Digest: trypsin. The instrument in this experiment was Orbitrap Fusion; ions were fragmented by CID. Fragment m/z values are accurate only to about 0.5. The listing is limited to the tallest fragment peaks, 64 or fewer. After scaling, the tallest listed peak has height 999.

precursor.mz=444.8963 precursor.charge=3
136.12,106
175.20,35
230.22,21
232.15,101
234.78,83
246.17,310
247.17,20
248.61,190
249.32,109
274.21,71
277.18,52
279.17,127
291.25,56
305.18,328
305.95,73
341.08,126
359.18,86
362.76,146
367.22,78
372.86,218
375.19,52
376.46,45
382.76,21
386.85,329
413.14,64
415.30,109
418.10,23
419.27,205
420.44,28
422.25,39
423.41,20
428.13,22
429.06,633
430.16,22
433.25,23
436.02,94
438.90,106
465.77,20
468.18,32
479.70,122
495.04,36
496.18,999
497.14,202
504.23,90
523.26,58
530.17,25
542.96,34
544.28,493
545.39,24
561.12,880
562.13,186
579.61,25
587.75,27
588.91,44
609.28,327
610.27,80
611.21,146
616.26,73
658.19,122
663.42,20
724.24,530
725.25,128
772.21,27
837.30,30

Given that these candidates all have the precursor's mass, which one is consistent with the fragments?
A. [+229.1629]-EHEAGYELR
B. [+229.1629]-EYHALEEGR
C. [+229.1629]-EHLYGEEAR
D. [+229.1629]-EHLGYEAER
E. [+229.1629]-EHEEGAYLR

Choice C ([+229.1629]-EHLYGEEAR). Counting the matched b and y ions gives 8 for A, 5 for B, 20 for C, 15 for D and 8 for E.

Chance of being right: 99%
Identified fragments: Imm-Y = 136.12 | y1 = 175.20 | y2 = 246.17 | b2²⁺ = 248.61 | b3²⁺ = 305.18 | b1 = 359.18 | y6²⁺ = 362.76 | y3 = 375.19 | b4²⁺ = 386.85 | b5²⁺ = 415.30 | y7²⁺ = 419.27 | prec-H2O³⁺ = 438.90 | a2 = 468.18 | b6²⁺ = 479.70 | b2 = 496.18 | b2 M+1 = 497.14 | y4 = 504.23 | b7²⁺ = 544.28 | y5 = 561.12 | y5 M+1 = 562.13 | b3 = 609.28 | b3 M+1 = 610.27 | y6 = 724.24 | y6 M+1 = 725.25 | y7 = 837.30